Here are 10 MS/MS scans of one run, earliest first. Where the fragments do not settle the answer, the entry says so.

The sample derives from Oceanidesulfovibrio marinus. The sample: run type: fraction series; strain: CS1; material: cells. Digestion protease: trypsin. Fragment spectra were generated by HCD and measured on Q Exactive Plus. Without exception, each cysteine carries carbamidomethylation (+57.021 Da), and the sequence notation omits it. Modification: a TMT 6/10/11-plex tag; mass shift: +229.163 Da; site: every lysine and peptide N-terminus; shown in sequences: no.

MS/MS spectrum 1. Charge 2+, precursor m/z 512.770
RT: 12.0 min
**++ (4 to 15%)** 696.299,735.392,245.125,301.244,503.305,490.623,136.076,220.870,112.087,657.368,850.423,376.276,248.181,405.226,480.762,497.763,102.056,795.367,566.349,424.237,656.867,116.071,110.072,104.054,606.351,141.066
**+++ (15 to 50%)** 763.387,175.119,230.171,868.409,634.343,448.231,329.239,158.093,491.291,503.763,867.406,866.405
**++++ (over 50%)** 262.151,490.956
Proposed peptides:
* VSSMESR (secure, 99%)
Fragment matches: 102.056 (immonium E); 104.054 (immonium M); 112.087 (immonium R-17); 158.093 (y1-17); 175.119 (y1); 230.171 (intact tag); 245.125 (y2-17); 262.151 (y2); 301.244 (a1); 329.239 (b1); 503.305 (b3); 503.763 (precursor-18^2+); 606.351 (a4); 634.343 (b4); 696.299 (y6); 735.392 (a5); 763.387 (b5); 850.423 (b6)

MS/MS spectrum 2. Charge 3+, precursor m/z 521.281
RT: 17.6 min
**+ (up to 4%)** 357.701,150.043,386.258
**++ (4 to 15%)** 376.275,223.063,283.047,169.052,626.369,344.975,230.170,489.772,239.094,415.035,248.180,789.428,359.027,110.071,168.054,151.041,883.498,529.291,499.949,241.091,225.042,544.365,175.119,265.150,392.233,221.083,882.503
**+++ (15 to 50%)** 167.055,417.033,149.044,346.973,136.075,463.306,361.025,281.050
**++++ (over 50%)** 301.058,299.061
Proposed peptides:
* TTVGSGGM[+15.9949]YSK (probable, 90%)
Fragment matches: 136.075 (immonium Y); 230.170 (intact tag); 376.275 (y1); 463.306 (y2); 499.949 (precursor-64^3+); 626.369 (y3); 789.428 (b7)

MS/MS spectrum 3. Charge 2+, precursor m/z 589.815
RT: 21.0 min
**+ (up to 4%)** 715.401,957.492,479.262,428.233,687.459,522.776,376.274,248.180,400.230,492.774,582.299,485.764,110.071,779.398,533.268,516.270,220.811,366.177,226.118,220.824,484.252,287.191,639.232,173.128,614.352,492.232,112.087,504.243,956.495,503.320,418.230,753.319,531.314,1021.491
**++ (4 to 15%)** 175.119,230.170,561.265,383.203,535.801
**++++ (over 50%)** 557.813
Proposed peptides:
* GMLM[+15.9949]TPQR (probable, 90%)
Fragment matches: 112.087 (immonium R-17); 175.119 (y1); 230.170 (intact tag); 287.191 (b1); 383.203 (y3-17); 400.230 (y3); 418.230 (b2); 484.252 (y4-17); 503.320 (a3); 531.314 (b3); 557.813 (precursor-64^2+); 614.352 (b4-64); 715.401 (b5-64); 779.398 (b5)

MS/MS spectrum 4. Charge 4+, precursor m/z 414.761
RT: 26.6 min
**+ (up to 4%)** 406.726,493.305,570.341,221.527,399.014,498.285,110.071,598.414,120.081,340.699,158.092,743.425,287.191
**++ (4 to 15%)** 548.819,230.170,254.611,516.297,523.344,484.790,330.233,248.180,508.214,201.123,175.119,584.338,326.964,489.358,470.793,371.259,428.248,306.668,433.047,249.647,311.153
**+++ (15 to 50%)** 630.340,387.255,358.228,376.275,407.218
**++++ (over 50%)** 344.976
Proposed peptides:
* SERPGVIQAIK (probable, 90%)
Fragment matches: 230.170 (intact tag); 376.275 (y1); 428.248 (b6^2+); 484.790 (b7^2+); 489.358 (y2); 548.819 (b8^2+); 584.338 (b9^2+)

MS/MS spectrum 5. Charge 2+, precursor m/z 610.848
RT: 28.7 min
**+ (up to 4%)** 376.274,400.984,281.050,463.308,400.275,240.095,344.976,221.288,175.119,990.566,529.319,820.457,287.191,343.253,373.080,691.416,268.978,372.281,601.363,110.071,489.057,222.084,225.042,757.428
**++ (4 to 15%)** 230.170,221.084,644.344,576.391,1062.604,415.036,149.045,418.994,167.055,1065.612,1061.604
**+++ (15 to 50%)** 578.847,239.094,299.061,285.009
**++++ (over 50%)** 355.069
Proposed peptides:
* LLVGTGM[+15.9949]ER (probable, 90%)
Fragment matches: 175.119 (y1); 230.170 (intact tag); 343.253 (b1); 578.847 (precursor-64^2+)
Probably co-isolated: GIEDLSK, 2+, precursor 610.37. Ions: 376.274 (y1); 400.275 (b2); 463.308 (y2); 529.319 (b3); 576.391 (y3); 644.344 (b4); 691.416 (y4); 757.428 (b5); 820.457 (y5)

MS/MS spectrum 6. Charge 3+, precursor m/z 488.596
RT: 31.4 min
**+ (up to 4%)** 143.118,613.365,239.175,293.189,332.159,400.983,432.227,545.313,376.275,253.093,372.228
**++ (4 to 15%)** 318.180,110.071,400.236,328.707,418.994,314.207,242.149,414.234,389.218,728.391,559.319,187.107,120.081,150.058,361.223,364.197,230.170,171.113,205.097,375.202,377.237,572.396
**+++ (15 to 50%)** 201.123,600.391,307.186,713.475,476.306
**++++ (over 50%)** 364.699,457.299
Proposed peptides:
* DSLTQMGVEVR (probable, 90%)
Fragment matches: 230.170 (intact tag); 432.227 (b2); 545.313 (b3); 559.319 (y5)

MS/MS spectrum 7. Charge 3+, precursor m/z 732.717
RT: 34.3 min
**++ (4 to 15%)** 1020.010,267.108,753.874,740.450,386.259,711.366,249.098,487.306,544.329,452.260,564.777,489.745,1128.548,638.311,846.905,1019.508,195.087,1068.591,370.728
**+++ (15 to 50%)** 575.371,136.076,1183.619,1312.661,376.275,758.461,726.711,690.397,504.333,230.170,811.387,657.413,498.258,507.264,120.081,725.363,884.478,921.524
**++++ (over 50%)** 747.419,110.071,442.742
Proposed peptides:
* GVTGLTYFDEHGDAQK (secure, 99%)
Fragment matches: 110.071 (immonium H); 120.081 (immonium F); 136.076 (immonium Y); 195.087 (int(HG)); 230.170 (intact tag); 249.098 (int(EH-18)); 267.108 (int(EH)); 376.275 (y1); 386.259 (b2); 442.742 (y6^2+); 487.306 (b3); 498.258 (y7-18^2+); 504.333 (y2); 507.264 (y7^2+); 544.329 (b4); 564.777 (y8^2+); 575.371 (y3); 638.311 (y9^2+); 657.413 (b5); 690.397 (y4); 725.363 (b11^2+); 726.711 (precursor-18^3+); 740.450 (b6-18); 747.419 (y5); 753.874 (b12^2+); 758.461 (b6); 811.387 (b13^2+); 846.905 (b14^2+); 884.478 (y6); 921.524 (b7); 1068.591 (b8); 1128.548 (y8); 1183.619 (b9); 1312.661 (b10)

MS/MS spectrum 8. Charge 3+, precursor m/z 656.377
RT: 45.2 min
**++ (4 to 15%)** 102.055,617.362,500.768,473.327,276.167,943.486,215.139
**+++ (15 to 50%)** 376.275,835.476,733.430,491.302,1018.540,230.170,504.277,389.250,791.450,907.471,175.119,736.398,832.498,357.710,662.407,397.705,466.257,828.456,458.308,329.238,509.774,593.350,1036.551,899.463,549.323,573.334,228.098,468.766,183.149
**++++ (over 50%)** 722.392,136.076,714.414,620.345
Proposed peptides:
* GYVLETGSVVLEDK (secure, 99%)
Fragment matches: 102.055 (immonium E); 136.076 (immonium Y); 230.170 (intact tag); 376.275 (y1); 491.302 (y2); 549.323 (b3); 620.345 (y3); 662.407 (b4); 733.430 (y4); 791.450 (b5); 832.498 (y5); 1018.540 (b8-18); 1036.551 (b8)
Probably co-isolated: VYTELTSDNPIDLTR, 3+, precursor 656.02. Ions: 175.119 (y1); 276.167 (y2); 389.250 (y3); 504.277 (y4); 593.350 (b3); 617.362 (y5); 714.414 (y6); 722.392 (b4); 828.456 (y7); 835.476 (b5); 943.486 (y8)

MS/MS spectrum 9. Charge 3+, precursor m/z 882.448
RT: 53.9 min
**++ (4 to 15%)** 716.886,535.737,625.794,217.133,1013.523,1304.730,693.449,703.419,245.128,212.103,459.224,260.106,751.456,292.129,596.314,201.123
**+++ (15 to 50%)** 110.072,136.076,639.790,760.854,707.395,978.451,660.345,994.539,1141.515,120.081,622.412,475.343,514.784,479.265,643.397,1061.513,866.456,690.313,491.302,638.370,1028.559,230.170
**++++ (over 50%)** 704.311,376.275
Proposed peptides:
* AMALNESDIFLGNWM[+15.9949]PSM[+15.9949]K (uncertain, 60%)
Fragment matches: 120.081 (immonium F); 230.170 (intact tag); 376.275 (y1); 643.397 (y4-64); 707.395 (y4); 1061.513 (b8)

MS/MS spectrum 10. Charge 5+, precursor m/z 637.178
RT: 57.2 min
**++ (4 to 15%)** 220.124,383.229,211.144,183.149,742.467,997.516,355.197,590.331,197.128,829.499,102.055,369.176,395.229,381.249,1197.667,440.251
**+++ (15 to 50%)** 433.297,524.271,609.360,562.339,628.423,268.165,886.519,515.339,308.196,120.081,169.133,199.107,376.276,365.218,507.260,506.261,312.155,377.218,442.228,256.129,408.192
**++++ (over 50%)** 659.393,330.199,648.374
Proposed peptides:
* VSVLNSGPVDLPVPLGLPPLSELPEGK (probable, 90%)
Fragment matches: 102.055 (immonium E); 169.133 (int(PV-28)); 183.149 (int(LP-28)); 197.128 (int(PV)); 211.144 (int(LP)); 268.165 (int(PLG)); 308.196 (int(LPP)); 312.155 (int(PVD)); 330.199 (y4^2+); 365.218 (int(GLPP)); 369.176 (int(GPVD)); 376.276 (y1); 381.249 (int(PLGL)); 395.229 (int(PPLS)); 433.297 (y2); 515.339 (b3); 524.271 (int(PPLSE)); 562.339 (y3); 628.423 (b4); 648.374 (y10^2+); 659.393 (y4); 742.467 (b5); 829.499 (b6); 886.519 (b7); 1197.667 (b10)